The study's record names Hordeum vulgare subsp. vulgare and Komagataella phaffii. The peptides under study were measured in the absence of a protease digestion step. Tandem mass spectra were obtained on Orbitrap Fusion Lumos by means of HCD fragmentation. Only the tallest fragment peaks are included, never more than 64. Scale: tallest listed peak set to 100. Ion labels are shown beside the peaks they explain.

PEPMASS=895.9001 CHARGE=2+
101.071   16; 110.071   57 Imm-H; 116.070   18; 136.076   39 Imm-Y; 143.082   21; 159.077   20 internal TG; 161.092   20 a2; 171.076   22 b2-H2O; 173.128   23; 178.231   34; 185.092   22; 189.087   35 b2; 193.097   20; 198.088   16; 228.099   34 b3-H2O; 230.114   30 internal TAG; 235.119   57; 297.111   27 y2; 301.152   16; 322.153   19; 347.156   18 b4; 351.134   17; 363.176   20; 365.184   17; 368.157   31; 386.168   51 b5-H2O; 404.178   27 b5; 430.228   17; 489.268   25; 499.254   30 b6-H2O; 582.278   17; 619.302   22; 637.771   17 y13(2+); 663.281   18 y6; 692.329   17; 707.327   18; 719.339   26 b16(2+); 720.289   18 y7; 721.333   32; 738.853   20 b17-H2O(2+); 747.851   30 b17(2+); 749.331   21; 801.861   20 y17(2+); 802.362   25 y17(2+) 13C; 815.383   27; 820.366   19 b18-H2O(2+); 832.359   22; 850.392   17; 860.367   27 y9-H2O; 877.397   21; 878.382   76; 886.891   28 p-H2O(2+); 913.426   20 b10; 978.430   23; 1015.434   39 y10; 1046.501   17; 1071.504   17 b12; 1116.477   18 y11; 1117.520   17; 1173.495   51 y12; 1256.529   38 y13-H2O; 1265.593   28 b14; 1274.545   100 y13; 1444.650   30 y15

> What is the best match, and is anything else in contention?
STGTGITGTHGTGHTAGYD, probability 99%

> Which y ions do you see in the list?
y2, y6, y7, y10, y11, y12, y13, y15 and y17.

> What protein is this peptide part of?
Dehydrin (LOC123447685, A0A8I6XWW8, Hordeum vulgare), residues 195 to 213 (other genes whose proteins hold it: 1).

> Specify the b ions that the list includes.
b2, b4, b5, b10, b12, b14, b16 and b17.